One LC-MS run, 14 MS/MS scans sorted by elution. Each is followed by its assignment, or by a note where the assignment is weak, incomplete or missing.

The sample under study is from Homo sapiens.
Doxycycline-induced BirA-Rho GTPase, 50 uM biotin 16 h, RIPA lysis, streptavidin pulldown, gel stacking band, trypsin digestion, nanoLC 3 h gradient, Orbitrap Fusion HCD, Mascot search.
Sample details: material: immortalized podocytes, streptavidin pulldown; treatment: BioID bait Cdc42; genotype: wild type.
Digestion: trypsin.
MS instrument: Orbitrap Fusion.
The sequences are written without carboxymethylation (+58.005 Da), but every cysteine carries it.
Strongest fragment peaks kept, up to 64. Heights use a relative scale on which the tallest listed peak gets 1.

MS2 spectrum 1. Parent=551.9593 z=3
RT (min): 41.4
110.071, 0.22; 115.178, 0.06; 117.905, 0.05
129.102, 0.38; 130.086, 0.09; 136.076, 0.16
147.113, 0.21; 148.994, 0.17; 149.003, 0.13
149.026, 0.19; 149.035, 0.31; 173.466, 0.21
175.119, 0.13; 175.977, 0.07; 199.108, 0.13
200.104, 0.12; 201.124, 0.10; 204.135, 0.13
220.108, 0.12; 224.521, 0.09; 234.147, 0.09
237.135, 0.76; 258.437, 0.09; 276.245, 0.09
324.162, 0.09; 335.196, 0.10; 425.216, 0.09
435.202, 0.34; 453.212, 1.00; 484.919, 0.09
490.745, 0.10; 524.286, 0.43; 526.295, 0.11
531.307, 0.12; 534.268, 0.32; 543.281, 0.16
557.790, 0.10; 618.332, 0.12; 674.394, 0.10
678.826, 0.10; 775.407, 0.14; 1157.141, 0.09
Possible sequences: no confident match
Observed mass: 1652.856 Da

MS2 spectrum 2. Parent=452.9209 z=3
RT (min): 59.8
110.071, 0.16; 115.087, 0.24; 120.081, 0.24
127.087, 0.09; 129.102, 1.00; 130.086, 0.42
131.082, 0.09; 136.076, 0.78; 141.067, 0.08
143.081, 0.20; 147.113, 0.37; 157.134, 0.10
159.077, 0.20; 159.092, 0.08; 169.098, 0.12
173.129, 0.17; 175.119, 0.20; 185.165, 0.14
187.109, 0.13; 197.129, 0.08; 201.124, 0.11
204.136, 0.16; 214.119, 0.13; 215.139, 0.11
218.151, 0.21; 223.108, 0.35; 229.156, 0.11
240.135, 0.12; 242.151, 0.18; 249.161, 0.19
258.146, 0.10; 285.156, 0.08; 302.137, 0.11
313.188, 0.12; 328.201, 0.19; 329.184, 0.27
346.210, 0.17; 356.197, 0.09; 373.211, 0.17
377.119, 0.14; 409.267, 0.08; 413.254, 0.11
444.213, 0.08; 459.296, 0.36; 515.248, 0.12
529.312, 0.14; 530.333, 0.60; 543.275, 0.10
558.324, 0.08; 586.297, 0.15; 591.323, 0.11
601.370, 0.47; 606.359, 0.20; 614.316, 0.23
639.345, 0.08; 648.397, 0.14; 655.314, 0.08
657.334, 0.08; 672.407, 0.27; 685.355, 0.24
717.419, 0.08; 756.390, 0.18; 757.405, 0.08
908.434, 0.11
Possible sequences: unassigned
Observed mass: 1355.741 Da

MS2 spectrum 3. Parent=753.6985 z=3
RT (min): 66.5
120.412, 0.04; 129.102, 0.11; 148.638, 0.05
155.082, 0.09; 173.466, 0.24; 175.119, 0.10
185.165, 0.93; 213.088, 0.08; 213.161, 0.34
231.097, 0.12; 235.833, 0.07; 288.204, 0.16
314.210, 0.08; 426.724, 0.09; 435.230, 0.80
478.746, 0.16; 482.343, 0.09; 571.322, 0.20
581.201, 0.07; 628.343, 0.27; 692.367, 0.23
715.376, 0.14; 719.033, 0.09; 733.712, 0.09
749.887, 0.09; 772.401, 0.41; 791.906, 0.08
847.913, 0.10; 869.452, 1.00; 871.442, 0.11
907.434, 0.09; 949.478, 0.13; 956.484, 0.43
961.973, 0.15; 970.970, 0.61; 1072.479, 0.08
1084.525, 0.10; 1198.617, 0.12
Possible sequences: no confident match
Observed mass: 2258.074 Da

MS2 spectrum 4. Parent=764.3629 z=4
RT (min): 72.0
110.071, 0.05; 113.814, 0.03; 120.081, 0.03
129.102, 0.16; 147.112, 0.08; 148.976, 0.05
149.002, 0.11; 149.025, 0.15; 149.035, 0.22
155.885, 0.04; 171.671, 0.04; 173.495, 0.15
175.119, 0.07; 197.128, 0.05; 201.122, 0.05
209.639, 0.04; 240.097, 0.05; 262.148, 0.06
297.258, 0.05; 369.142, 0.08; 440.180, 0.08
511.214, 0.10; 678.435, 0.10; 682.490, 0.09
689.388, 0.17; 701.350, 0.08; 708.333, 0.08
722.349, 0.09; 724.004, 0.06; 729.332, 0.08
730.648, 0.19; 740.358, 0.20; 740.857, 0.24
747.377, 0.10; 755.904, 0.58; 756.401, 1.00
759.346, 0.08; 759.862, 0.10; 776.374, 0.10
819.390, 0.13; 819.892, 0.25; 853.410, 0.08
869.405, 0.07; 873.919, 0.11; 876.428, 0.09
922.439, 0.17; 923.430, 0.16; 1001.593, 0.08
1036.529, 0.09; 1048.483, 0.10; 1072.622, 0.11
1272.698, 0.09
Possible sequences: unknown
Observed mass: 3053.422 Da

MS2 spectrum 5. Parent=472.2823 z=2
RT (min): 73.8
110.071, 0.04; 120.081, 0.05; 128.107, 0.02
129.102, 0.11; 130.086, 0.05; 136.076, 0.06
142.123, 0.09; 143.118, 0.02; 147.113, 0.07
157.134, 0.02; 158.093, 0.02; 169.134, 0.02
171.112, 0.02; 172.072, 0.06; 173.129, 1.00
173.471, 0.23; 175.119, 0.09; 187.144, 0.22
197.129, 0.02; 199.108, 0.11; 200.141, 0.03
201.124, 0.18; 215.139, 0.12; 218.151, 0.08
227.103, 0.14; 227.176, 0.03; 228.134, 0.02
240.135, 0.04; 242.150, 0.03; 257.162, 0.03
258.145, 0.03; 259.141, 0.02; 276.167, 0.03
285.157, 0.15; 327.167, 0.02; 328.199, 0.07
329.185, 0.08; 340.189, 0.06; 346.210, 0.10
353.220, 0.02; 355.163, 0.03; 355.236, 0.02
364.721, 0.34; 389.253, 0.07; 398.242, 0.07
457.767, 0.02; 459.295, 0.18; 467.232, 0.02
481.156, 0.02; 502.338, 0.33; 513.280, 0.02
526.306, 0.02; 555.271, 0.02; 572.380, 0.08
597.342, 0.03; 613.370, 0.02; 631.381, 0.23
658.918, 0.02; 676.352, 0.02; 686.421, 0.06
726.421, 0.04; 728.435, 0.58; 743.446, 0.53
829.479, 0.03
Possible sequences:
  SLGNILQAK - probable, 90%
Mass error: +0.2 ppm; Observed mass: 942.550 Da
Ions assigned:
m/z 129.10: y1-H2O
m/z 130.09: y1-NH3
m/z 147.11: y1
m/z 173.13: a2
m/z 200.14: y2-H2O
m/z 201.12: b2
m/z 218.15: y2
m/z 240.14: b3-H2O
m/z 258.15: b3
m/z 285.16: LGN internal
m/z 328.20: y3-H2O
m/z 329.19: y3-NH3
m/z 346.21: y3
m/z 355.16: b4-NH3
m/z 355.24: ILQ internal
m/z 398.24: LGNI internal
m/z 459.30: y4
m/z 572.38: y5
m/z 686.42: y6
m/z 726.42: b7
m/z 743.45: y7

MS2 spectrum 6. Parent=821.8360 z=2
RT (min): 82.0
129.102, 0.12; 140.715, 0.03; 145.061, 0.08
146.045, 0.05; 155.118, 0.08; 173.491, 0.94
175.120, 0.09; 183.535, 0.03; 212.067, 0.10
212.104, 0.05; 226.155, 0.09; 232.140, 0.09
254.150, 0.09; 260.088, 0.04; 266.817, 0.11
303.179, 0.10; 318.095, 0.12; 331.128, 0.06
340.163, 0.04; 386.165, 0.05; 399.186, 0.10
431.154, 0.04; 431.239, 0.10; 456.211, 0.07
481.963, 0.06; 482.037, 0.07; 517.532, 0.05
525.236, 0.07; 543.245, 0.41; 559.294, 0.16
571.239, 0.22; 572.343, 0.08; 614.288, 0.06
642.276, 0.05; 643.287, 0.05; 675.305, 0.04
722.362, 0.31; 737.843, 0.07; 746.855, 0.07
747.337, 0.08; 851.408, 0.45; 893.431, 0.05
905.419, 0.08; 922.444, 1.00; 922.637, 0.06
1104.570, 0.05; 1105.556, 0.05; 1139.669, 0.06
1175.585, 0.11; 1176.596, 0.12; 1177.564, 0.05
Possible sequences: none found
Observed mass: 1641.657 Da

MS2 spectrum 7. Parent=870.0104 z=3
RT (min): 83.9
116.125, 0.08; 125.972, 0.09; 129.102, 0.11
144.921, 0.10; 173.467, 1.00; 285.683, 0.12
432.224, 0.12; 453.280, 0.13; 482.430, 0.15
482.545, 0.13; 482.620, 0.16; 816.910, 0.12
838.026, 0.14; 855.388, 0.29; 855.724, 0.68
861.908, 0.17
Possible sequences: unknown
Observed mass: 2607.009 Da

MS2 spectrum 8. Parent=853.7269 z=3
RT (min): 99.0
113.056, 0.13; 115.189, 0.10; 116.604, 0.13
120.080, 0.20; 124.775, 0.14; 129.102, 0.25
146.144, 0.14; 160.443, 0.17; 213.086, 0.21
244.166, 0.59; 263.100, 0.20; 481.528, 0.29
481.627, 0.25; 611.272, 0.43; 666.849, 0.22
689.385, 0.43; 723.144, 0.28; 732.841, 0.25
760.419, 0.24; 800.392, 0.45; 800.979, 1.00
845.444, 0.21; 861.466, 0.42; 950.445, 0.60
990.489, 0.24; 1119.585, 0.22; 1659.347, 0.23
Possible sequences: unidentified
Observed mass: 2558.159 Da

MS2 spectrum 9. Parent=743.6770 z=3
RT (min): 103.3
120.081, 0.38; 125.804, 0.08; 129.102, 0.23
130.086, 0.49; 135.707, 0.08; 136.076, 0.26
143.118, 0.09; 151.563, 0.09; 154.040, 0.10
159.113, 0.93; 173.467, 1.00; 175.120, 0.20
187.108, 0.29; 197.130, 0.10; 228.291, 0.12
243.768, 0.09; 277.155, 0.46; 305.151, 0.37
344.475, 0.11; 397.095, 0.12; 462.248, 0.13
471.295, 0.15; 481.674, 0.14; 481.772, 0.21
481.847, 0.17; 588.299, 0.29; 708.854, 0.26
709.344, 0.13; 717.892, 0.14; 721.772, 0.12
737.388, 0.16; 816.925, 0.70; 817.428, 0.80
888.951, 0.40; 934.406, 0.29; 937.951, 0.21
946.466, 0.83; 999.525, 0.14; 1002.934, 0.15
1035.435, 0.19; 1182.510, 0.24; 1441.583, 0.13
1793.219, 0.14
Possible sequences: unassigned
Observed mass: 2228.009 Da

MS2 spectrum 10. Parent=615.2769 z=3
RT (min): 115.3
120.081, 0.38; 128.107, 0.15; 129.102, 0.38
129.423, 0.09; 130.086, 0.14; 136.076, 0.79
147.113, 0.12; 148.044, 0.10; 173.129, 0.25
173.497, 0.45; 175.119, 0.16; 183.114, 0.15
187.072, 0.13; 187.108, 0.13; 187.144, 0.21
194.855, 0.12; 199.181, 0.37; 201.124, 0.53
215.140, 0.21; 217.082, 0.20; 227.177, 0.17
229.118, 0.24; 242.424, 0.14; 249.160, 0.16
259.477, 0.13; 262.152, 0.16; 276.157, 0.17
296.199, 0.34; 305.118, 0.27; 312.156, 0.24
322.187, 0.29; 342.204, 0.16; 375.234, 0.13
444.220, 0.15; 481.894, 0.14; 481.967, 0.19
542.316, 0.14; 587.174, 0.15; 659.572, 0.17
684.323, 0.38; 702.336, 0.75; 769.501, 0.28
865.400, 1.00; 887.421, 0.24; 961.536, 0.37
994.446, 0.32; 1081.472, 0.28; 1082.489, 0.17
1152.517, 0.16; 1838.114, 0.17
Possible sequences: no peptide assigned
Observed mass: 1842.809 Da

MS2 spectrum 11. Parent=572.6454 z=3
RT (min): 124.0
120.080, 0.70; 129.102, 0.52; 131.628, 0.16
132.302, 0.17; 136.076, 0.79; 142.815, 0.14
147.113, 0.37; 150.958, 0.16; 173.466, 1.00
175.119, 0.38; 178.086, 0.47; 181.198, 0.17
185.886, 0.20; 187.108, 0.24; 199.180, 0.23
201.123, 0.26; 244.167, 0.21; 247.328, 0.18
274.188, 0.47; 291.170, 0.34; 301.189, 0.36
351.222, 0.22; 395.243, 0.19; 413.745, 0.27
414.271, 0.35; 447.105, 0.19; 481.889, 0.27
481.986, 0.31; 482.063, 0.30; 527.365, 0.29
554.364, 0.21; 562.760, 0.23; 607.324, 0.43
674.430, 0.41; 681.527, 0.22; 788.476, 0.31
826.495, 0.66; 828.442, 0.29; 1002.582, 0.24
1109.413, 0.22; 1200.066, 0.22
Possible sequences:
  EDDKIVDLNFLIGPK - confident, 99%
Mass error: +0.1 ppm; Source protein: General transcription and DNA repair factor IIH helicase/translocase subunit XPB (ERCC3, P19447); Observed mass: 1714.914 Da
Ions assigned:
m/z 120.08: F immonium
m/z 129.10: y1-H2O
m/z 147.11: y1
m/z 244.17: y2
m/z 301.19: y3
m/z 414.27: y4
m/z 527.37: y5
m/z 674.43: y6
m/z 788.48: y7

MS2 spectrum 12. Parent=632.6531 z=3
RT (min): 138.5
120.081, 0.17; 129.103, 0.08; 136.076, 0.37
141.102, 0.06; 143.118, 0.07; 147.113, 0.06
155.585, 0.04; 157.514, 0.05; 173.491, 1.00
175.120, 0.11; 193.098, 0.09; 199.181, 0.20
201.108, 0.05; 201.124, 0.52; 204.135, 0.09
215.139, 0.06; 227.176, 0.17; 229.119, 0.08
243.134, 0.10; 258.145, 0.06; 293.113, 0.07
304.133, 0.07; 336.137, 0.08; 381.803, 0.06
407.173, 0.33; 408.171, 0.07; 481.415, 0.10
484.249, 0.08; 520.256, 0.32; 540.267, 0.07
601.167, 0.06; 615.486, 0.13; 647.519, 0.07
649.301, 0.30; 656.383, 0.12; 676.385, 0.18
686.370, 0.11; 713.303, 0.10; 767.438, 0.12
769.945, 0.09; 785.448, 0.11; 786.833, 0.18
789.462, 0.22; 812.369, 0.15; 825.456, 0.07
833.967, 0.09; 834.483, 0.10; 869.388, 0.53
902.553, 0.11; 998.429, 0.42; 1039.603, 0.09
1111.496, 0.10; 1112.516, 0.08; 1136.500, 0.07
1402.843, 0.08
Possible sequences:
  IGLSVSEVIEGYEIACR - confident, 98%
Mass error: +1.5 ppm; Source protein: T-complex protein 1 subunit theta (CCT8, P50990); Observed mass: 1894.937 Da
Ions assigned:
m/z 136.08: Y immonium
m/z 143.12: a2
m/z 175.12: y1
m/z 258.15: GLS internal
m/z 336.14: y2
m/z 407.17: y3
m/z 520.26: y4
m/z 649.30: y5
m/z 686.37: b7
m/z 767.44: b8-H2O
m/z 785.45: b8
m/z 812.37: y6
m/z 869.39: y7
m/z 998.43: y8
m/z 1111.50: y9

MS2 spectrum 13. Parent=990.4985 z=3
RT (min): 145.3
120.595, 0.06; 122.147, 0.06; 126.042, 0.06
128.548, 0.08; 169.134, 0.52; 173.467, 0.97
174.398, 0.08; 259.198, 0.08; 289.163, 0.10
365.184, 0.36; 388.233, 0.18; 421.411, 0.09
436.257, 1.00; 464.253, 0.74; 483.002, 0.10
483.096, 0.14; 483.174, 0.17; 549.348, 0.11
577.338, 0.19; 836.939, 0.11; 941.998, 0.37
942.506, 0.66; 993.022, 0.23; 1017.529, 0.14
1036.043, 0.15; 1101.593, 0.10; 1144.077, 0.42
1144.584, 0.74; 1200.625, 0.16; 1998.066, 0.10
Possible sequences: no peptide assigned
Observed mass: 2968.474 Da

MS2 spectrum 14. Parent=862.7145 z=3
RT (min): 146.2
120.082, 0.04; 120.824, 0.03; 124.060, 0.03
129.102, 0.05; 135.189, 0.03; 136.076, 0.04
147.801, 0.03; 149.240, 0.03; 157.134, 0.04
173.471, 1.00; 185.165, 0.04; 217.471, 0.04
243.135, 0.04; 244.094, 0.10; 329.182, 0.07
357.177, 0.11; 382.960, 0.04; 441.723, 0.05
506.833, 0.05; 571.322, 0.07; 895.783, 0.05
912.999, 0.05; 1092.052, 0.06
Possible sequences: no reliable match
Observed mass: 2585.122 Da